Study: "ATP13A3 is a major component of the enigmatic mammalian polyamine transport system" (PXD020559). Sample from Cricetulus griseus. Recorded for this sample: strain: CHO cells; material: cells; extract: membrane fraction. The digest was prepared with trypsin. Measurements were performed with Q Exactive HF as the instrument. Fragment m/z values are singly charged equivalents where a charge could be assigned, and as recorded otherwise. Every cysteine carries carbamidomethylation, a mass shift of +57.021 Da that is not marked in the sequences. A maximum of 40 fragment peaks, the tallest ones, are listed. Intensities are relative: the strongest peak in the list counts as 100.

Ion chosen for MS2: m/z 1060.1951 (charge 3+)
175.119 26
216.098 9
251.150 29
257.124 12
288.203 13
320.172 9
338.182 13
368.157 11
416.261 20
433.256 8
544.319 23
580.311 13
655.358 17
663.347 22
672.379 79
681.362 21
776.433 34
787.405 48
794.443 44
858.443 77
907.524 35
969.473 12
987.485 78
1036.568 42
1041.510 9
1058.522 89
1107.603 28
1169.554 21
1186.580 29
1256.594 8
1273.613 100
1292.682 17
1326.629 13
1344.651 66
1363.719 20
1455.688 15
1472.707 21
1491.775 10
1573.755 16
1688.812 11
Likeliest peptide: IHSIETLLEAGQAQNTQASQAEADQQQIR (confident)
PTMs: none; Matched intensity: 97%; Bond coverage: 25 of 28; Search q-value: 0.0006; Order not fixed by the main ion series: I1-H2, I4-E5, G11-Q12
Identified fragments: [(175.119, "y1"), (288.203, "y2"), (416.261, "y3"), (544.319, "y4"), (672.379, "y5"), (787.405, "y6"), (858.443, "y7"), (987.485, "y8"), (1058.522, "y9"), (1186.580, "y10"), (1273.613, "y11"), (1344.651, "y12"), (1472.707, "y13"), (1573.755, "y14"), (251.150, "b2"), (338.182, "b3"), (580.311, "b5"), (681.362, "b6"), (794.443, "b7"), (907.524, "b8"), (1036.568, "b9"), (1107.603, "b10"), (1292.682, "b12"), (1363.719, "b13"), (1491.775, "b14"), (655.358, "y5-NH3"), (969.473, "y8-H2O"), (1169.554, "y10-NH3"), (1256.594, "y11-NH3"), (1326.629, "y12-H2O"), (1455.688, "y13-NH3"), (320.172, "b3-H2O"), (433.256, "b4-H2O"), (663.347, "b6-H2O"), (776.433, "b7-H2O"), (216.098, "int. NT"), (257.124, "int. QQ")]